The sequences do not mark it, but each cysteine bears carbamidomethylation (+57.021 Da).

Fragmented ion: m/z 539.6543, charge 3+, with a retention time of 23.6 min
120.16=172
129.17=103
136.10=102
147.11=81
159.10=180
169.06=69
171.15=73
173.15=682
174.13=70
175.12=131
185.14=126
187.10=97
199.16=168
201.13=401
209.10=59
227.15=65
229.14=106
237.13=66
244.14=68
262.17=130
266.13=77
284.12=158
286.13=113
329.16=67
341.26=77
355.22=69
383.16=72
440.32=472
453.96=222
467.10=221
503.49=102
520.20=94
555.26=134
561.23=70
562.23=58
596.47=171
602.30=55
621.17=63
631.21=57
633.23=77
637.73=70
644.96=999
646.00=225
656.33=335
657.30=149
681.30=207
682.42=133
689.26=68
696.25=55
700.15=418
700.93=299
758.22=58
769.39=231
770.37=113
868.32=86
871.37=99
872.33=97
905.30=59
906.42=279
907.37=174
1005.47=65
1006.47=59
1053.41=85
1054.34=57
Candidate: SLQPSVVHITGPLIR
Certainty: very strong, 99%
Explained intensity: 44% | Cleavages seen: 9 of 14 | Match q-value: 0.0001 | Taxon: Drosophila melanogaster | Residues whose order the peaks leave open: S1-L2, S5-V6, G11-I14
What each peak is:
* 173.15 = a2
* 175.12 = y1
* 201.13 = b2
* 329.16 = b3
* 383.16 = y3-H2O
* 453.96 = y8^2
* 503.49 = y9^2
* 555.26 = y5
* 596.47 = y11^2
* 644.96 = y12^2
* 656.33 = y6
* 657.30 = y6 isotope
* 769.39 = y7
* 770.37 = y7 isotope
* 906.42 = y8
* 907.37 = y8 isotope
* 1005.47 = y9

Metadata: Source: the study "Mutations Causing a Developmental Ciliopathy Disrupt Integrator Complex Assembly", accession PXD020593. Species in the dataset: Drosophila melanogaster and Homo sapiens. Recorded for this sample: strain: S2. The peptides come from proteins digested with trypsin. The data come from Orbitrap Fusion. MS2 resolution: low (0.5 m/z tolerance).